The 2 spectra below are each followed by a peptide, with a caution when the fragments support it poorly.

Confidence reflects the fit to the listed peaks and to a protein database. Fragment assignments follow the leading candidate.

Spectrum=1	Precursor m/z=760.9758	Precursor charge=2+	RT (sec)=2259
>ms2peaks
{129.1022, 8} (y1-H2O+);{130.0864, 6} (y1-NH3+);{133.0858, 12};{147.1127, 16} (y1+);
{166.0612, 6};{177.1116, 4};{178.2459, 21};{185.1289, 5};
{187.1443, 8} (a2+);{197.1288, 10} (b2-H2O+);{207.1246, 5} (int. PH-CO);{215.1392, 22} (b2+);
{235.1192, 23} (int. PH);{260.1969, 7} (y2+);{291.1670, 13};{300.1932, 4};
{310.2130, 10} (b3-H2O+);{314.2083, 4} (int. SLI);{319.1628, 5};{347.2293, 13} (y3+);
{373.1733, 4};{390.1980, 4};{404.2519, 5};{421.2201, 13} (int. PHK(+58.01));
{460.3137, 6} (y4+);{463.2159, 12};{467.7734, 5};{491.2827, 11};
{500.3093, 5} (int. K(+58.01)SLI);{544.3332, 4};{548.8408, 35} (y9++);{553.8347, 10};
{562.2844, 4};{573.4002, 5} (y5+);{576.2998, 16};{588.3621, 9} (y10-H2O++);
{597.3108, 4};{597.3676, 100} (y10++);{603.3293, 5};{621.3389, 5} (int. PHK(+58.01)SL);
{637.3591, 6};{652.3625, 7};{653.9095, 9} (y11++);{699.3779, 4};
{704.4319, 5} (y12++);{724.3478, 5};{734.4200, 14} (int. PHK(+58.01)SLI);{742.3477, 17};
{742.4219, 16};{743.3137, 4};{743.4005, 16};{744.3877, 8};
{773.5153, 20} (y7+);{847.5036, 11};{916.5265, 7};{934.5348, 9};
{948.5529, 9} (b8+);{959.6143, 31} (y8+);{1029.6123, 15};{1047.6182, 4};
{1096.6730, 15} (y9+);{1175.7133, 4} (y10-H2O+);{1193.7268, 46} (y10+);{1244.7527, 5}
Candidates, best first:
#1 ITIPHK(+58.01)SLILSIK, moderate, 75%

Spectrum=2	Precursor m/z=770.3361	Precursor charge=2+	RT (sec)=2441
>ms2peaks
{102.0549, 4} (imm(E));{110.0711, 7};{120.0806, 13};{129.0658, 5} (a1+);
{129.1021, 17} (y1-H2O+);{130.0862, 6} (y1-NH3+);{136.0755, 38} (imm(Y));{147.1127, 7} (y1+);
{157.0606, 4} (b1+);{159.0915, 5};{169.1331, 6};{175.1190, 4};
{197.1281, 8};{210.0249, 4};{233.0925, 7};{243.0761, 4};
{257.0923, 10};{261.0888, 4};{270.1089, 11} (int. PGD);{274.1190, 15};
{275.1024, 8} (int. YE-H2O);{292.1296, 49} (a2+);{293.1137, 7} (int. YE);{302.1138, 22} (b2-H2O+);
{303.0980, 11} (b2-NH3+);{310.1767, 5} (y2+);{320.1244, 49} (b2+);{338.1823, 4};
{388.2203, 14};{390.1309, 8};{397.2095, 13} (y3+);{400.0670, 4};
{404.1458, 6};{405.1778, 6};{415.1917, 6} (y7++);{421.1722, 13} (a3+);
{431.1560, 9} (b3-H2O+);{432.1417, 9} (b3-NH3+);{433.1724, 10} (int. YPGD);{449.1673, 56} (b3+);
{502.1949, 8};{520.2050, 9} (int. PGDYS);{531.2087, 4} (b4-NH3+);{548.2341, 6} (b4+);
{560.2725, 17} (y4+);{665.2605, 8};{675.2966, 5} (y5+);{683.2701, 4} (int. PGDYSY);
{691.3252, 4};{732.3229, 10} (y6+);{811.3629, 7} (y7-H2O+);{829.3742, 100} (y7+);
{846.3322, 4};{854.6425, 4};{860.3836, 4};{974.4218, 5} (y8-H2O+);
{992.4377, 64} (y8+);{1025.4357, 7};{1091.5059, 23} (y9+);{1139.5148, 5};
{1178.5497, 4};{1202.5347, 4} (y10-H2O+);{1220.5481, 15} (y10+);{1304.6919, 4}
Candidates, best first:
#1 (+42.01)-NYEVYPGDYSYK, low, 60%

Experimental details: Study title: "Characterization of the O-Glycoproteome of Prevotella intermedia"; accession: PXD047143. Source species: Prevotella intermedia ATCC 25611 = DSM 20706. The sample: strain: ATCC 25611. The proteins had been digested by trypsin. Which instrument? Orbitrap Fusion Lumos.